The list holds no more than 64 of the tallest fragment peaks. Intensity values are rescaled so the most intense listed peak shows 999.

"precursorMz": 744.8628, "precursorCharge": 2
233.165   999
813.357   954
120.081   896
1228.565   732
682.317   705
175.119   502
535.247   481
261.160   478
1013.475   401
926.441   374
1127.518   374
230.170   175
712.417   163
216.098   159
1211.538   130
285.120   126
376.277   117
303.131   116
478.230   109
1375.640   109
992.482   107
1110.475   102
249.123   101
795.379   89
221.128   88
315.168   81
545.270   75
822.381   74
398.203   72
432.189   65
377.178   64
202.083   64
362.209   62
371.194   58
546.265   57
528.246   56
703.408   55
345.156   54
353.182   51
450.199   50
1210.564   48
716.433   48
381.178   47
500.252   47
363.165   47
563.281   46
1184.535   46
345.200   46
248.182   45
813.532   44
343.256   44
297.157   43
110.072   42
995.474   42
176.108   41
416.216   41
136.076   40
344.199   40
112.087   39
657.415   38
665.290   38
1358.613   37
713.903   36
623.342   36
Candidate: IFTNSLMFGTSDR, probability 99%
Calculated monoisotopic mass: 1487.7079 Da; Mass error: +2.1 ppm; Intensity explained: 82%; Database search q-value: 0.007; Protein match: Somatotropin (Gh1, P01244); Position in protein: 121-133; Observed mass: 1487.711 Da; Order not shown by the fragments: S11-D12
What each peak is: imm R-NH3 (112.087); imm F (120.081); y1 (175.119); NS internal (202.083); TN internal (216.098); FT-CO internal (221.128); a2 (233.165); FT internal (249.123); b2 (261.160); TNS-H2O internal (285.120); NSL-H2O internal (297.157); TNS internal (303.131); NSL internal (315.168); b3-H2O (344.199); FTN-H2O internal (345.156); b3 (362.209); FTN internal (363.165); y3 (377.178); TNSL internal (416.216); FTNS internal (450.199); y4 (478.230); y5 (535.247); b5-H2O (545.270); b5 (563.281); y6-NH3 (665.290); y6 (682.317); y7 (813.357); y8 (926.441); y9 (1013.475); y10 (1127.518); y11-H2O (1210.564); y11-NH3 (1211.538); y11 (1228.565); y12-NH3 (1358.613); y12 (1375.640)

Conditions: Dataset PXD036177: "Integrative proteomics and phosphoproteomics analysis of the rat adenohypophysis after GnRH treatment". The sample material stems from Rattus norvegicus. Sample conditions: material: adenohypophysis; multiplexed conditions: negative control and GnRH (gonadorelin) treated. The proteins underwent trypsin digestion. Data were collected with HCD fragmentation on Q Exactive HF.